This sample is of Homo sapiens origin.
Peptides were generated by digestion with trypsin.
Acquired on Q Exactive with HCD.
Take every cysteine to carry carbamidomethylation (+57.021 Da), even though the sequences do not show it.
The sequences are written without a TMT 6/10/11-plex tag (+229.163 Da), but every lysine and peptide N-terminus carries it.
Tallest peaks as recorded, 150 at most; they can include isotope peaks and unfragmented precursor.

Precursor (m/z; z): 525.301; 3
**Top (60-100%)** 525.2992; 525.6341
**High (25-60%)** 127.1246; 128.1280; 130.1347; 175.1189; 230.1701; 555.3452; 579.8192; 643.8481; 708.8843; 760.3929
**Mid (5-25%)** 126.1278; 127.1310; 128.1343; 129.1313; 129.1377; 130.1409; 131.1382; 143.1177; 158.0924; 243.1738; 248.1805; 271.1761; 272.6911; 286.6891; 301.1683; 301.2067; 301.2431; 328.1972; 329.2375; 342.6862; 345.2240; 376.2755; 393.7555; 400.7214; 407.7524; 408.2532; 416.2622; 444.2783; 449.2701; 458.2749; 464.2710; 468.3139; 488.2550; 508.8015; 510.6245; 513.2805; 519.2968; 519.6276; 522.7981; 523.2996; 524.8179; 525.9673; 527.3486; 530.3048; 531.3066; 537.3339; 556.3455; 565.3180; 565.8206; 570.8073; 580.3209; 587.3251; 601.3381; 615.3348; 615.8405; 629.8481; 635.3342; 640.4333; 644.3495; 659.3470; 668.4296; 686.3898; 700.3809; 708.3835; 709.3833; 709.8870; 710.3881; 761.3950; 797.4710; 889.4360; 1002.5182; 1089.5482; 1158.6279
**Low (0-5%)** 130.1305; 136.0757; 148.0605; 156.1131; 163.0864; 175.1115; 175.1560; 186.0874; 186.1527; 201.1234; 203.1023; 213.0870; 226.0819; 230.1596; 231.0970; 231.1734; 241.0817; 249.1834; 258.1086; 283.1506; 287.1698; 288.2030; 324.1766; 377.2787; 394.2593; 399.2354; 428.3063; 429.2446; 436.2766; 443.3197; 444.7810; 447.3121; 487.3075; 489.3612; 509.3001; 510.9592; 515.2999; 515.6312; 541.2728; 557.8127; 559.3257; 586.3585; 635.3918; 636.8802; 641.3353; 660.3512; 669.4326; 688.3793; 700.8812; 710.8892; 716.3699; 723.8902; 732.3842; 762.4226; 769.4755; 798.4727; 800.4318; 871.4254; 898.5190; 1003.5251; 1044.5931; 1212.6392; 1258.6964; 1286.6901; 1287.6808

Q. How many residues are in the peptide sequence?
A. 12 residues.

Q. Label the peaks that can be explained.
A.
175.1189	y1
288.2030	y2
345.2240	y3
416.2622	y4
530.3048	y5
659.3470	y6
760.3929	y7
889.4360	y8
1002.5182	y9
1089.5482	y10
329.2375	b1
243.1738	b2++
286.6891	b3++
407.7524	b5++
458.2749	b6++
1044.5931	b7
522.7981	b7++
1158.6279	b8
579.8192	b8++
615.3348	b9++
1286.6901	b10
643.8481	b10++
158.0924	y1-NH3
271.1761	y2-NH3
328.1972	y3-NH3
399.2354	y4-NH3
513.2805	y5-NH3
641.3353	y6-H2O
871.4254	y8-H2O
468.3139	b2-NH3
555.3452	b3-NH3
668.4296	b4-NH3
797.4710	b5-NH3
898.5190	b6-NH3
449.2701	b6-H2O++
1212.6392	b9-NH3
635.3342	b10-NH3++
301.2431	a1
1258.6964	a10
519.2968	precursor-H2O+++
525.2992	precursor+++
186.0874	internal-NA
201.1234	internal-SL
203.1023	internal-ET-CO
213.0870	internal-ET-H2O
231.0970	internal-ET
230.1701	whole tag
126.1278	tag reporter
127.1246	tag reporter
127.1310	tag reporter
128.1280	tag reporter
128.1343	tag reporter
129.1313	tag reporter
129.1377	tag reporter
130.1305	tag reporter
130.1347	tag reporter
130.1409	tag reporter
131.1382	tag reporter
231.1734	whole tag 13C
408.2532	b5++ 13C
519.6276	precursor-H2O+++ 13C
523.2996	b7++ 13C
525.6341	precursor+++ 13C
525.9673	precursor+++ 13C2
531.3066	y5 13C
556.3455	b3-NH3 13C
580.3209	b8++ 13C
615.8405	b9++ 13C
644.3495	b10++ 13C
660.3512	y6 13C
669.4326	b4-NH3 13C
761.3950	y7 13C
798.4727	b5-NH3 13C
1003.5251	y9 13C

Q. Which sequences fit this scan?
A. VRSLETENAGLR, very high